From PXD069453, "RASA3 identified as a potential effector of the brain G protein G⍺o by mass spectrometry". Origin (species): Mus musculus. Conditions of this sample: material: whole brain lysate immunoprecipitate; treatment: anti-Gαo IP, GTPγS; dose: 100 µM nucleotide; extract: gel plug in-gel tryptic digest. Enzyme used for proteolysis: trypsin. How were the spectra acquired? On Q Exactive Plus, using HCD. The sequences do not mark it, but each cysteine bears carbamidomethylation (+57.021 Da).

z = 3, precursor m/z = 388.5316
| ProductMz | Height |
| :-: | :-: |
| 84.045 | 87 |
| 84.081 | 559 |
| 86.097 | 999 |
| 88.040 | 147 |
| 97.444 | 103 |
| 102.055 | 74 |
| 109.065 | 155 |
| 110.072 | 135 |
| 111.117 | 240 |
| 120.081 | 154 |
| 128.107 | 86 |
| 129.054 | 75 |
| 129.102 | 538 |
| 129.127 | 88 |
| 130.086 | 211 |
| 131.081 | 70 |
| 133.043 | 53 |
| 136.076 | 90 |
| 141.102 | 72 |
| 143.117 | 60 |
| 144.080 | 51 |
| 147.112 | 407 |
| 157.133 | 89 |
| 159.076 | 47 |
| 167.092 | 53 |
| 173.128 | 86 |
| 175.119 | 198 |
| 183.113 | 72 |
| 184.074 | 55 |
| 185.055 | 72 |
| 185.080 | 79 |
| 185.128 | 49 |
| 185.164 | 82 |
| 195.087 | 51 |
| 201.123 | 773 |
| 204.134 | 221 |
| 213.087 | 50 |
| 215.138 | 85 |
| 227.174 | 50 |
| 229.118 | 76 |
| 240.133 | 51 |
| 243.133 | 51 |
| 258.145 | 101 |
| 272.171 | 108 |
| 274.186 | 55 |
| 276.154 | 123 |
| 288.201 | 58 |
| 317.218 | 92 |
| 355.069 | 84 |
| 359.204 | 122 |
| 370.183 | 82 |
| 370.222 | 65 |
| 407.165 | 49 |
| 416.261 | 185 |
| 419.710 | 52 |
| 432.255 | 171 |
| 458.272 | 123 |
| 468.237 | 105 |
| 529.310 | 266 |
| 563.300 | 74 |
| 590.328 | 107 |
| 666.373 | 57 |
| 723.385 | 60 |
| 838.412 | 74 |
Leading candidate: DLPDGHAVSPR
Confidence in the match: 99%
Other possibilities: n/a
Mass error: -0.1 ppm
Cleavages seen: 9 of 10
Measured neutral mass: 1162.573 Da
Peak annotations: 175.119 y1, 272.171 y2, 359.204 y3, 458.272 y4, 529.310 y5, 666.373 y6, 723.385 y7, 838.412 y8, 419.710 y8(2+), 468.237 y9(2+), 229.118 b2, 88.040 a1, 201.123 a2, 240.133 int AVS-H2O, 258.145 int AVS, 407.165 int PDGH, 86.097 immonium L/I, 110.072 immonium H